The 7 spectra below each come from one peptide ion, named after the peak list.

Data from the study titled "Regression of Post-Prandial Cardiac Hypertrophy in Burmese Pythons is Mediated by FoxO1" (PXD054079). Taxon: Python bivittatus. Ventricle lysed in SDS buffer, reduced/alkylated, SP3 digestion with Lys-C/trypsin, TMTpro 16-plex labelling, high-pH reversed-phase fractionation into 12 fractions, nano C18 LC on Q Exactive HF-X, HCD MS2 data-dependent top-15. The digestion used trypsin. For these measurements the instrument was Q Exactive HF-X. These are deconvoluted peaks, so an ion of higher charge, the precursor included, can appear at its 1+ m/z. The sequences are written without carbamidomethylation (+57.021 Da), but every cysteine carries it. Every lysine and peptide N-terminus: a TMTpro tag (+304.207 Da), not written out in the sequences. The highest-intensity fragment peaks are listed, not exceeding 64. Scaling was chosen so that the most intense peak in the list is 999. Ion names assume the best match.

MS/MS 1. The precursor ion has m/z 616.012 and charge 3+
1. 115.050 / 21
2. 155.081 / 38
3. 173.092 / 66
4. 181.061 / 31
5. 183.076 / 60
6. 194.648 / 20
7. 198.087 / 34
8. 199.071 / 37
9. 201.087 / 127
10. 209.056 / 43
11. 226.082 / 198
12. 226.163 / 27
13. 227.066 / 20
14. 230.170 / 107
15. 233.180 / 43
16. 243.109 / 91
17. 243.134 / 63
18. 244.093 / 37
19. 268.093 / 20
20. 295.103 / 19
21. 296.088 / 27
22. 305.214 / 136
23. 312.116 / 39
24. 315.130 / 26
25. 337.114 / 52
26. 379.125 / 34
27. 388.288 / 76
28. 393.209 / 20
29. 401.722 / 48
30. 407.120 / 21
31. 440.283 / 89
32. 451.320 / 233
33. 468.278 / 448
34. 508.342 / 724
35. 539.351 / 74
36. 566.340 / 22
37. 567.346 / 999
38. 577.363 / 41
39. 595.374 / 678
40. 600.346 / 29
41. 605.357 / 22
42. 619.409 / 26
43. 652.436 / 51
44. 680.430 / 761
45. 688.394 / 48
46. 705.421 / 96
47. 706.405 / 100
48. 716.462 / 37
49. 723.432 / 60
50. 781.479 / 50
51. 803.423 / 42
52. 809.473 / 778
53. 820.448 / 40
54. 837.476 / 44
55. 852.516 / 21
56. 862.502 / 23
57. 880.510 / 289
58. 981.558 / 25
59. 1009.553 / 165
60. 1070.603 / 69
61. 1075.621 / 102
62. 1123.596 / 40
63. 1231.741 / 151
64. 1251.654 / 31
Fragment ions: 173.092 (int(EA-CO)); 183.076 (int(EA-H2O)); 201.087 (int(EA)); 226.082 (int(EN-H2O)); 226.163 (y1++); 243.109 (int(NQ)); 243.134 (int(IE)); 244.093 (int(EN)); 305.214 (tag ion); 315.130 (int(AEN)); 440.283 (a1); 451.320 (y1); 468.278 (b1); 508.342 (y2); 539.351 (a2); 567.346 (b2); 577.363 (y3-H2O); 595.374 (y3); 652.436 (a3); 680.430 (b3); 705.421 (y4-H2O); 706.405 (y4-NH3); 723.432 (y4); 781.479 (a4); 809.473 (b4); 820.448 (y5-NH3); 837.476 (y5); 852.516 (a5); 862.502 (b5-H2O); 880.510 (b5); 981.558 (a6); 1009.553 (b6); 1123.596 (b7); 1251.654 (b8)
Suggested sequence: YVIEAENQSGK
ID confidence: 99%
Monoisotopic mass: 1845.0129 Da

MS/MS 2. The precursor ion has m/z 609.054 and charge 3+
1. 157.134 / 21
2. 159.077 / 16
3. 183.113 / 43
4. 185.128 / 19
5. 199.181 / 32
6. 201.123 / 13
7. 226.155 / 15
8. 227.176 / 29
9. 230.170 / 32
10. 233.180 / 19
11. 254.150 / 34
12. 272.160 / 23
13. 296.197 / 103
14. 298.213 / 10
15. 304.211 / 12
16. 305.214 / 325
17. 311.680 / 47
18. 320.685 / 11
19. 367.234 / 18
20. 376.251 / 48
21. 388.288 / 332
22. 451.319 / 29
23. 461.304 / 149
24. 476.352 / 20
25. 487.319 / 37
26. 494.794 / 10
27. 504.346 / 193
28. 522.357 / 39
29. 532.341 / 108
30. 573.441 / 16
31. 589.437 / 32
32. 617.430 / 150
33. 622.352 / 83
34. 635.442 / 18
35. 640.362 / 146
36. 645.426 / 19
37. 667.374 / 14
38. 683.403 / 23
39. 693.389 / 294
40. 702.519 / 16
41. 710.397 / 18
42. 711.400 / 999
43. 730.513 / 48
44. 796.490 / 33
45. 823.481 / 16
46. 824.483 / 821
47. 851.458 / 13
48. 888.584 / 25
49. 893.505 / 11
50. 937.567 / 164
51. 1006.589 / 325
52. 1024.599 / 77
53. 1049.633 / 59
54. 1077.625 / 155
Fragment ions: 305.214 (tag ion); 451.319 (y1); 504.346 (y2-H2O); 522.357 (y2); 622.352 (b3); 693.389 (b4); 888.584 (y6-H2O); 1006.589 (b7)
Suggested sequence: M(+15.99)AVAIISILAAK
ID confidence: 90%
Monoisotopic mass: 1824.1404 Da

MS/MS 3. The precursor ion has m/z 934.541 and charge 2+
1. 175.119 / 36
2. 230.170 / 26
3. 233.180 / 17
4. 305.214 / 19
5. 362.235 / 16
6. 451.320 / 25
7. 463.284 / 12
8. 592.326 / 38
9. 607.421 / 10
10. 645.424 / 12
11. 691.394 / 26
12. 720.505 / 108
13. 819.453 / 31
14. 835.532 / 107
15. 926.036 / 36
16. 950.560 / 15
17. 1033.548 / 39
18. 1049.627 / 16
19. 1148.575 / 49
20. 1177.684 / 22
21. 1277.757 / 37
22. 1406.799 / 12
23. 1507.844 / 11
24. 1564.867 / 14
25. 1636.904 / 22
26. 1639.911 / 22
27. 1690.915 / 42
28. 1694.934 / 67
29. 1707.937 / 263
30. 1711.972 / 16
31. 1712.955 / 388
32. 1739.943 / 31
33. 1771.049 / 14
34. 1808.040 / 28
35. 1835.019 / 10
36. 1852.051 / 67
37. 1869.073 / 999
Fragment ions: 175.119 (y1); 305.214 (tag ion); 362.235 (b1); 463.284 (b2); 592.326 (b3); 607.421 (y2); 691.394 (b4); 720.505 (y3); 819.453 (b5); 835.532 (y4); 926.036 (precursor-NH3++); 950.560 (y5); 1033.548 (b7); 1049.627 (y6); 1148.575 (b8); 1177.684 (y7)
Suggested sequence: GTEVQVDDIKR
ID confidence: 99%
Monoisotopic mass: 1867.0660 Da

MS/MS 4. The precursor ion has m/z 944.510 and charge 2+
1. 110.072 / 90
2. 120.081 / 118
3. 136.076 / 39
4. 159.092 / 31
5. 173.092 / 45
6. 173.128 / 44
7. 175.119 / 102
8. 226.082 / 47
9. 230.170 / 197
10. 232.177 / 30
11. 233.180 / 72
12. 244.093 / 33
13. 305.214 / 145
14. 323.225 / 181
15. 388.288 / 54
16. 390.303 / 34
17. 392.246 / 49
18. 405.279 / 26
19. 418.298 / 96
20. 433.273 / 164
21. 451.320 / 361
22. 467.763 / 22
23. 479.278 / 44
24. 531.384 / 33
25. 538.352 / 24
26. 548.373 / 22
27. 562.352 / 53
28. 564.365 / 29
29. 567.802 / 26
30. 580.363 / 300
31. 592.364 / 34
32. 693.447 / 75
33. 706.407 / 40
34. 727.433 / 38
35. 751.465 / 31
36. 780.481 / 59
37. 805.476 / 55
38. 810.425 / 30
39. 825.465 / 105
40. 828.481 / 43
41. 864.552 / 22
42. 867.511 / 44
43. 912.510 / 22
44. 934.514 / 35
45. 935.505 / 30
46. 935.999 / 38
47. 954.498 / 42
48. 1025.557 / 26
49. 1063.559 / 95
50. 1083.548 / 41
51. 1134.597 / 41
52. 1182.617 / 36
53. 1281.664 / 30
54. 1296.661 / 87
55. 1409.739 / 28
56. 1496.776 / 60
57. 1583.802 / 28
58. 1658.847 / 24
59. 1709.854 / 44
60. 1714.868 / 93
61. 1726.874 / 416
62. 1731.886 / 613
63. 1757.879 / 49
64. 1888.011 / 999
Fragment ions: 120.081 (imm. F); 175.119 (y1); 305.214 (tag ion); 392.246 (b1); 479.278 (b2); 564.365 (a3); 592.364 (b3); 706.407 (b4); 805.476 (b5); 825.465 (y7); 934.514 (b6); 935.505 (precursor-H2O++); 935.999 (precursor-NH3++); 954.498 (y8); 1063.559 (b7); 1083.548 (y9); 1134.597 (b8); 1182.617 (y10); 1281.664 (b9); 1296.661 (y11); 1409.739 (y12); 1496.776 (y13); 1888.011 (precursor)
Suggested sequence: SSINVEEAFFTLAR
ID confidence: 99%
Monoisotopic mass: 1887.0063 Da

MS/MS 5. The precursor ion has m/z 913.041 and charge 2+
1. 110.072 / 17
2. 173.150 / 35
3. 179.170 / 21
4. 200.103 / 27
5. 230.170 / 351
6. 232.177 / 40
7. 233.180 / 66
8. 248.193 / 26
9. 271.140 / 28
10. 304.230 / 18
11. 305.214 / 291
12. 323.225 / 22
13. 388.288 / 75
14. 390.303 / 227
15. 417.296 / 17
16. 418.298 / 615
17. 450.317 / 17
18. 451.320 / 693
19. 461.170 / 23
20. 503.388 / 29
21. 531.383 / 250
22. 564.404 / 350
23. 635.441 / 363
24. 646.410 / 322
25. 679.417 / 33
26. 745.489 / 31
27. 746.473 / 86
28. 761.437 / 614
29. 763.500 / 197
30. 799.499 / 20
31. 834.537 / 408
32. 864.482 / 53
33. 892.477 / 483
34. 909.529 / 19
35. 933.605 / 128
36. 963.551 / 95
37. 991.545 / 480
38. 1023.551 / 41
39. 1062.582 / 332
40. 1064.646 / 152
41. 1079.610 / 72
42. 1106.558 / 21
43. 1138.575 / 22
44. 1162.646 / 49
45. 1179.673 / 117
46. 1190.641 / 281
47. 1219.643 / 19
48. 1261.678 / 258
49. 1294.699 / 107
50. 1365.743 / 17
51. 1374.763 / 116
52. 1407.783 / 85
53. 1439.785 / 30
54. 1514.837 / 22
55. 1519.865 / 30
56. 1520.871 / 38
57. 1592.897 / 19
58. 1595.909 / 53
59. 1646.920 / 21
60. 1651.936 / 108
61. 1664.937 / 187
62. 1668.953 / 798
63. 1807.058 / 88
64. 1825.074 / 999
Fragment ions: 200.103 (int(AQ)); 271.140 (int(AQA)); 305.214 (tag ion); 390.303 (a1); 418.298 (b1); 451.320 (y1); 461.170 (int(DDMV)); 503.388 (a2); 531.383 (b2); 564.404 (y2); 635.441 (y3); 646.410 (b3); 745.489 (y4-H2O); 746.473 (y4-NH3); 761.437 (b4); 763.500 (y4); 834.537 (y5); 864.482 (a5); 892.477 (b5); 933.605 (y6); 963.551 (a6); 991.545 (b6); 1062.582 (b7); 1064.646 (y7); 1162.646 (y8-NH3); 1179.673 (y8); 1190.641 (b8); 1261.678 (b9); 1294.699 (y9); 1374.763 (b10); 1407.783 (y10); 1825.074 (precursor)
Suggested sequence: LIDDMVAQALK
ID confidence: 99%
Monoisotopic mass: 1824.0676 Da

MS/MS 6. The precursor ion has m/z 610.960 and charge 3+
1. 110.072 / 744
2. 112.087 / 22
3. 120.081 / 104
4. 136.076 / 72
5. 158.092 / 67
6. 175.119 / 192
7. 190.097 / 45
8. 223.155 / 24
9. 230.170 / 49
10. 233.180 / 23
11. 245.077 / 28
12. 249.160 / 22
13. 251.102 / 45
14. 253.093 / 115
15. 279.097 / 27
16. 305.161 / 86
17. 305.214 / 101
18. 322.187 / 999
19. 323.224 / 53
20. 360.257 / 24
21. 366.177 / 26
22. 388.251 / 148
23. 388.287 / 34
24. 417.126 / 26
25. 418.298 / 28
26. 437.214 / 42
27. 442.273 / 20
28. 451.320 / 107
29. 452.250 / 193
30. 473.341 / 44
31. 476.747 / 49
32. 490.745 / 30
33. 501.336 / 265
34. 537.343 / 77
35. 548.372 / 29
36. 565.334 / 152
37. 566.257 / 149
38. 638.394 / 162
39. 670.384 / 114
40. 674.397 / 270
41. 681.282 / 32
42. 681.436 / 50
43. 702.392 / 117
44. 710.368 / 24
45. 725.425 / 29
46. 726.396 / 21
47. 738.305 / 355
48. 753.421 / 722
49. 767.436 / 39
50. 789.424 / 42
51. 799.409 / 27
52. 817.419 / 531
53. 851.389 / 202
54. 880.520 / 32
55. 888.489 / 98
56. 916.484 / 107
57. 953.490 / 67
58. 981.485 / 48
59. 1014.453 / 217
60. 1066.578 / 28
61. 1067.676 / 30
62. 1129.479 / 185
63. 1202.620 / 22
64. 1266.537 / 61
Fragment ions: 110.072 (imm. H); 112.087 (imm. R-NH3); 120.081 (imm. F); 136.076 (imm. Y); 158.092 (y1-NH3); 175.119 (y1); 245.077 (int(DE)); 251.102 (int(DY-CO)); 253.093 (int(HD)); 279.097 (int(DY)); 305.161 (y2-NH3); 305.214 (tag ion); 322.187 (y2); 366.177 (int(LHD)); 417.126 (int(GDED)); 437.214 (y3); 452.250 (b1); 490.745 (b5++); 501.336 (b2-CH4SO); 537.343 (a2); 565.334 (b2); 566.257 (y4); 638.394 (b3-CH4SO); 674.397 (a3); 681.282 (y5); 702.392 (b3); 738.305 (y6); 753.421 (b4-CH4SO); 789.424 (a4); 799.409 (b4-H2O); 817.419 (b4); 851.389 (y7); 916.484 (b5-CH4SO); 1014.453 (y8); 1129.479 (y9); 1266.537 (y10)
Suggested sequence: M(+15.99)LHDYIGDEDFR
ID confidence: 99%
Monoisotopic mass: 1829.8579 Da

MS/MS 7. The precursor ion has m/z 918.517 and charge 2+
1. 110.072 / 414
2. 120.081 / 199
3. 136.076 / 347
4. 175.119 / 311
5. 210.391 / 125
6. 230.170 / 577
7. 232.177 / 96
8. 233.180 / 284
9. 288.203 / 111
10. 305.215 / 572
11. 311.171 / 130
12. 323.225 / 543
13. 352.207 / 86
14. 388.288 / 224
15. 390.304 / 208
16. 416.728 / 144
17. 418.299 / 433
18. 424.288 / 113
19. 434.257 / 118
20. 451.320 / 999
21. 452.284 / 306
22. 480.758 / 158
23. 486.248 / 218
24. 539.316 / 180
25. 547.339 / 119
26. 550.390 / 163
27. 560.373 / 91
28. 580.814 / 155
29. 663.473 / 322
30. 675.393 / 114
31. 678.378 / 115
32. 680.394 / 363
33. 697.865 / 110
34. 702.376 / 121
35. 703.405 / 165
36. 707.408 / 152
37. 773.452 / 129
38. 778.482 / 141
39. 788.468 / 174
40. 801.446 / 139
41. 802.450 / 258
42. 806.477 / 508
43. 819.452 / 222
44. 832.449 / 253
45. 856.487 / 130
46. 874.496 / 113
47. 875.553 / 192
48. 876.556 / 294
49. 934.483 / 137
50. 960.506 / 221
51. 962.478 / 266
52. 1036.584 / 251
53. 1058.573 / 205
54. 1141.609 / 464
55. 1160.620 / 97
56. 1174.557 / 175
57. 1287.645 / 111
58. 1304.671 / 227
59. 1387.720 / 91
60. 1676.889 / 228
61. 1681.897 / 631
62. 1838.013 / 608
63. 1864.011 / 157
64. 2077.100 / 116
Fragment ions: 120.081 (imm. F); 136.076 (imm. Y); 305.215 (tag ion); 424.288 (a1); 451.320 (y1); 452.284 (b1); 539.316 (b2); 550.390 (y2); 663.473 (y3); 702.376 (b3); 773.452 (a4); 801.446 (b4); 875.553 (y5)
Suggested sequence: FSYVCPDLVK
ID confidence: 99%
Monoisotopic mass: 1835.0148 Da